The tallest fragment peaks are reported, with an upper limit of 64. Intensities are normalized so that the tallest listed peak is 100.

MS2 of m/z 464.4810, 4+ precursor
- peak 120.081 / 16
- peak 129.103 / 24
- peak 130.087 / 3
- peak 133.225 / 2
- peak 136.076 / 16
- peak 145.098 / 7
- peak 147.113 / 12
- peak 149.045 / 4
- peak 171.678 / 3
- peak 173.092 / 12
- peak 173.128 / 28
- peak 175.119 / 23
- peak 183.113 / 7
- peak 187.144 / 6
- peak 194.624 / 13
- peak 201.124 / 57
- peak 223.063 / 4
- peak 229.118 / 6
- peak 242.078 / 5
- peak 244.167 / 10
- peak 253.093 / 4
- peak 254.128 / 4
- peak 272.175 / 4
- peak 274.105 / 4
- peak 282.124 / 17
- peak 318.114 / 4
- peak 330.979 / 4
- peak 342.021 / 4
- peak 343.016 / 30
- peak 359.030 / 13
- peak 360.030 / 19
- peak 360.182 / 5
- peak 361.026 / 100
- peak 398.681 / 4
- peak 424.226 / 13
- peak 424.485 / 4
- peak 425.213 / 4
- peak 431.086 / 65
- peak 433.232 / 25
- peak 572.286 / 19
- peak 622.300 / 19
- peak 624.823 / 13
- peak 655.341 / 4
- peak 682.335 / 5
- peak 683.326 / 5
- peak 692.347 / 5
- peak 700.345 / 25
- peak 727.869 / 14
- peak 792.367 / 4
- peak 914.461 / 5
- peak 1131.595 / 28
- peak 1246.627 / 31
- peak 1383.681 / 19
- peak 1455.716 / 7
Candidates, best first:
- ATVEAHDTVELWDGRR (98%)
PTMs: none
Chemical formula: C79H123N25O27
Theoretical neutral mass: 1853.9020 Da
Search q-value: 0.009
Protein match: Cation-transporting ATPase (LOC113498179, A0A7E5W062)
Position in protein: 213-228
Protein's organism: Trichoplusia ni
Precursor neutral mass: 1853.895 Da
Stretches of unproven order: A1-T2, T8-D13, G14-R15
Identified fragments:
* 130.087 = y3^3
* 145.098 = a2
* 173.092 = b2
* 175.119 = y1
* 194.624 = y3^2
* 244.167 = a3
* 683.326 = y11-H2O^2
* 692.347 = y11^2
* 727.869 = y12^2
* 792.367 = y13^2
* 914.461 = y7-NH3
* 1131.595 = y9
* 1246.627 = y10
* 1383.681 = y11

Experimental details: The study covers Spodoptera frugiperda and Trichoplusia ni. Sample details: strain: High Five; material: cells; extract: tryptic peptides, high pH reversed-phase prefractionated; method: MaxQuant Andromeda peak list, HCD FTMS. Proteolytic enzyme: trypsin. Processing: isotope clusters collapsed and converted to charge 1; other peaks left as measured.